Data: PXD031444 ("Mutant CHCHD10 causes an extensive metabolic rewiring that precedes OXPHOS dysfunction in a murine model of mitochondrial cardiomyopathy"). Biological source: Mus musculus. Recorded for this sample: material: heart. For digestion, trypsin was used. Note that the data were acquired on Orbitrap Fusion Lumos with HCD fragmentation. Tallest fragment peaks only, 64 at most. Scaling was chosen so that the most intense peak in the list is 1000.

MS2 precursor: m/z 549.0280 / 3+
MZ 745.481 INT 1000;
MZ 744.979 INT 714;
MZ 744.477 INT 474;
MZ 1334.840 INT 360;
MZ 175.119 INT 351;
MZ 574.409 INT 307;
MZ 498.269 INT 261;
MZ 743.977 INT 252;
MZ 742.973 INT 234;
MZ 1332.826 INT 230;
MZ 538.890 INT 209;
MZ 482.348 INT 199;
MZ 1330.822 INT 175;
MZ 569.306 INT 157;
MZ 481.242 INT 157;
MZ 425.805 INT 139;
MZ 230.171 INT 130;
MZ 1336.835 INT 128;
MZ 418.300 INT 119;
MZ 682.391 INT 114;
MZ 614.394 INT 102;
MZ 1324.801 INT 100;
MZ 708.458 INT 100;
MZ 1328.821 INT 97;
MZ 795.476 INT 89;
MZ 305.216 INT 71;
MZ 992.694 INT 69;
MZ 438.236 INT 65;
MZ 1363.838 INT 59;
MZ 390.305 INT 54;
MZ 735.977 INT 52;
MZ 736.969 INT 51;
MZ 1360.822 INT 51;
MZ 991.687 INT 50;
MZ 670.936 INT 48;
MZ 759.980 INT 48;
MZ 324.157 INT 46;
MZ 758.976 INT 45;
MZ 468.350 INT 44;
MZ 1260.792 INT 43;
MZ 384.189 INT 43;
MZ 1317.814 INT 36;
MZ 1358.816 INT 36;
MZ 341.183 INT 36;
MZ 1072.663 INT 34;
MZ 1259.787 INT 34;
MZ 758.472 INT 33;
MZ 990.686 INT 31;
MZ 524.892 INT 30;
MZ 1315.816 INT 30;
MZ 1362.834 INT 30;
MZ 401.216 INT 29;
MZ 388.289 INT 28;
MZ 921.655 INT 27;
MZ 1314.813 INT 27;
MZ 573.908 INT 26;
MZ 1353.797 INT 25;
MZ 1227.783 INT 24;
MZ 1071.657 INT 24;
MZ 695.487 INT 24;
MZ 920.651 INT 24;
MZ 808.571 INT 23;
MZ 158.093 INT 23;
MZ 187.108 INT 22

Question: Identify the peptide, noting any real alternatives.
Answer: [TMTpro]-IK[TMTpro]IIAPPER [99%]

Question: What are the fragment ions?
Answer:
175.119: y1
401.216: y3
498.269: y4
569.306: y5
682.391: y6
795.476: y7
1227.783: y8
614.394: y8²⁺
418.300: b1
425.805: b2²⁺
482.348: b3²⁺
538.890: b4²⁺
574.409: b5²⁺
735.977: b8²⁺
158.093: y1-NH3
384.189: y3-NH3
481.242: y4-NH3
390.305: a1
324.157: int. PPE
305.216: whole tag

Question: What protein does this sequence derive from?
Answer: Actin, cytoplasmic 2 (Actg1, P63260), residues 327 to 335 (shared; other genes: 6).

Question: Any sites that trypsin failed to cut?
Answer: 1, after K2.

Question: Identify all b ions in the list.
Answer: b1, b2, b3, b4, b5 and b8.